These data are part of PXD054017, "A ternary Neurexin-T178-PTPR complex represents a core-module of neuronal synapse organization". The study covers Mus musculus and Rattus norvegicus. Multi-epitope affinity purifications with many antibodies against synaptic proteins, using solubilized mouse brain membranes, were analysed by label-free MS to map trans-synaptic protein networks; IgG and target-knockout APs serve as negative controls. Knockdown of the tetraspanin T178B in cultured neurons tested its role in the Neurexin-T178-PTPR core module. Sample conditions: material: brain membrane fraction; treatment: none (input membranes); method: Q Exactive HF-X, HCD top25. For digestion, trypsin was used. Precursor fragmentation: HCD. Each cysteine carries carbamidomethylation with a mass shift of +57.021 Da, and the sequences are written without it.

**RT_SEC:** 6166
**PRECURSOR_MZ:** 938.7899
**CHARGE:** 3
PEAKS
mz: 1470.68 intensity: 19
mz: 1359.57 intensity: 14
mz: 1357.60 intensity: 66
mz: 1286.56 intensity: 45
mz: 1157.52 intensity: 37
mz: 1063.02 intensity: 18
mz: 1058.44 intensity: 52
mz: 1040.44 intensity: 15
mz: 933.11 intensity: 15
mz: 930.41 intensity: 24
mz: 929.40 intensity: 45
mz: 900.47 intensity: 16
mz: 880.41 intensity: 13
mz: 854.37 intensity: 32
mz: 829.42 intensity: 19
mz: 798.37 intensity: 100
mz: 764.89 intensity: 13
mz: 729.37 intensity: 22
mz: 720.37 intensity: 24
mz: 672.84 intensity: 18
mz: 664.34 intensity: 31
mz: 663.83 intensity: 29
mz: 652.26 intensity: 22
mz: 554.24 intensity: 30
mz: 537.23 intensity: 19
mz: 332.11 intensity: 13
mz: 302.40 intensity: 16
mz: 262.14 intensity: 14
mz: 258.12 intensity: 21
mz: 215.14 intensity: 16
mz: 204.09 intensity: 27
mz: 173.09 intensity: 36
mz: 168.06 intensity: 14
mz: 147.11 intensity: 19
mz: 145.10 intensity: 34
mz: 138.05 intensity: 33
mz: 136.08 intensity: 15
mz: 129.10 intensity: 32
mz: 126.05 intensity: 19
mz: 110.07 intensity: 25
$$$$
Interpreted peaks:
147.11,y1
262.14,y2
554.24,y4
798.37,y6
929.40,y7
1058.44,y8
1157.52,y9
1286.56,y10
1357.60,y11
1470.68,y12
173.09,b2
900.47,b8
672.84,b14++
729.37,b15++
764.89,b16++
829.42,b17++
129.10,y1-H2O
1040.44,y8-H2O
663.83,b14-H2O++
664.34,b14-NH3++
720.37,b15-H2O++
145.10,a2
933.11,p-NH3+++
215.14,int(TI)
537.23,int(PFYE)
652.26,int(PFYED)
136.08,imm. Y
930.41,y7 isotope
Interpretation: TADKNKLEGAGSATIAEVEMPFYEDK (fairly high)
Elemental formula: C122H192N30O44S
Precursor error: +1.8 ppm
Intensity explained: 77%
Cleavages seen: 12 of 25
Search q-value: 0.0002
Protein match: Microtubule-associated protein 2 (Map2, P20357)
Position in protein: 539-564
Observed mass: 2813.348 Da
Order taken from the database: T1-A2, D3-E8, G9-T14, P21-F22, Y23-E24